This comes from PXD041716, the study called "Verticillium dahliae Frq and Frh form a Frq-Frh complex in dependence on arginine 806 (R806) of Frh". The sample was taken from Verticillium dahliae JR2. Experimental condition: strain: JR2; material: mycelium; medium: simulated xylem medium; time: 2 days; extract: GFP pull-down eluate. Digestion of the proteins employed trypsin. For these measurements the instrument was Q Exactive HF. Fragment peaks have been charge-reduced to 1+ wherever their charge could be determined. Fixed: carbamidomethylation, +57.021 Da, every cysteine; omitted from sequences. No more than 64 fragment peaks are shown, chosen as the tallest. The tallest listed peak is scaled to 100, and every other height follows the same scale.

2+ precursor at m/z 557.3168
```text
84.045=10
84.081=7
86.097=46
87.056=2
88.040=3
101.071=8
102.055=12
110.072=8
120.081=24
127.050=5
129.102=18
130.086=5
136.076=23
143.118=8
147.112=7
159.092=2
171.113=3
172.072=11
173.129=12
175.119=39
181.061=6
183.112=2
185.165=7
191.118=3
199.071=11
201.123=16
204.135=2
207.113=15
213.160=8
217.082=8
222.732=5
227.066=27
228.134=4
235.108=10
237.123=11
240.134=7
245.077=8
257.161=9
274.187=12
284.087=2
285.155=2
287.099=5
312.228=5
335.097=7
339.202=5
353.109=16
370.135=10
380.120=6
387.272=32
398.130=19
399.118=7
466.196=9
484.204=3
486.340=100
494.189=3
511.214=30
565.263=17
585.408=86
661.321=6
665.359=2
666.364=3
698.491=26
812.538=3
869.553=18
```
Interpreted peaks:
| m/z | ion |
|---|---|
| 175.119 | y1 |
| 274.187 | y2 |
| 387.272 | y3 |
| 486.340 | y4 |
| 585.408 | y5 |
| 698.491 | y6 |
| 812.538 | y7 |
| 869.553 | y8 |
| 245.077 | b2 |
| 257.161 | y2-NH3 |
| 227.066 | b2-H2O |
| 284.087 | b3-H2O |
| 398.130 | b4-H2O |
| 399.118 | b4-NH3 |
| 511.214 | b5-H2O |
| 102.055 | a1 |
| 217.082 | a2 |
| 172.072 | internal GN |
| 185.165 | internal LV-CO |
| 213.160 | internal LV |
| 228.134 | internal NL |
| 285.155 | internal GNL |
| 287.099 | internal DGN |
| 312.228 | internal LVV |
| 84.045 | imm(E-H2O) |
| 86.097 | imm(L/I) |
| 87.056 | imm(N) |
| 88.040 | imm(D) |
ID: EDGNLVVIVR (prob. 99%)
Formula: C48H84N14O16 | Explained intensity: 64% | Bonds covered: 8 of 9 | Measured neutral mass: 1112.619 Da | Order taken from the database: E1-D2